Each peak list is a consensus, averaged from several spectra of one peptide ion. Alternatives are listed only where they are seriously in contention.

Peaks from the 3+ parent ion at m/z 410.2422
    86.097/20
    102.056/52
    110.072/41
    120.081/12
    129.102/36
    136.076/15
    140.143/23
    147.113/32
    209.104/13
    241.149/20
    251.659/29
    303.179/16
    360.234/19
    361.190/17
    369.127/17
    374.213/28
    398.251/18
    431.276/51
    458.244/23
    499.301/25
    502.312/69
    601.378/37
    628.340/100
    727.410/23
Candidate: RIQTEVAAGRK (very high, 99%)
PTMs: none
Explained intensity: 72%
Cleavages seen: 7 of 10
Peak labels: 147.113 is y1, 360.234 is y3, 431.276 is y4, 502.312 is y5, 251.659 is y5(2+), 601.378 is y6, 398.251 is b3, 499.301 is b4, 628.340 is b5, 727.410 is b6, 129.102 is y1-18, 241.149 is b4-18(2+), 86.097 is imm. L/I, 102.056 is imm. E

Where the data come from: Organism(s): Escherichia coli. Fragmentation = HCD.